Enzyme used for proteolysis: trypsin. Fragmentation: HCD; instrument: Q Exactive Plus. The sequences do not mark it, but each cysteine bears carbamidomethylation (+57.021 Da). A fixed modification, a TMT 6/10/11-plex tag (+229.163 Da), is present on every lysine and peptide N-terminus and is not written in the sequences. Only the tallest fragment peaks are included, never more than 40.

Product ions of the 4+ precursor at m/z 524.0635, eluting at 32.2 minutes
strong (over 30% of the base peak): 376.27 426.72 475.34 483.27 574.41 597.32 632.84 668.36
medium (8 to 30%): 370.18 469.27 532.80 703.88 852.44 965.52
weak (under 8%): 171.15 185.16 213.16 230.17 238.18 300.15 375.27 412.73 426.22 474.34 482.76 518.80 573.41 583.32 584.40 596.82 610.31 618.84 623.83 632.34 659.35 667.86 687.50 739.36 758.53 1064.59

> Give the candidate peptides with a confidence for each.
NEHELIVEAAALVVK
Estimated confidence: 0.99

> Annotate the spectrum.
internal-IV-CO = 185.16 | internal-IV = 213.16 | tag ion = 230.17 | y2^2 = 238.18 | internal-VEA = 300.15 | b4^2 = 370.18 | y1 = 376.27 | b5^2 = 426.72 | y2 = 475.34 | b6^2 = 483.27 | b7^2 = 532.80 | y3 = 574.41 | b8^2 = 597.32 | b3 = 610.31 | b9-H2O^2 = 623.83 | b9^2 = 632.84 | b10-H2O^2 = 659.35 | b10^2 = 668.36 | y4 = 687.50 | b11^2 = 703.88 | b4 = 739.36 | y5 = 758.53 | b5 = 852.44 | b6 = 965.52 | b7 = 1064.59

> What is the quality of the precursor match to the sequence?
The calculated m/z equals 524.0647; accordingly, the error equals -2.3 ppm.

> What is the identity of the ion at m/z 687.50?
Peak m/z 687.50 -> y4: the last 4 residues (LVVK), charge 1+.

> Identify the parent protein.
Phosphoribosylglycinamide formyltransferase (CTHT_0069060, G0SH82, Chaetomium thermophilum), residues 283 to 297.

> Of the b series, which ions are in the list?
b3, b4, b5, b6, b7, b8, b9, b10 and b11.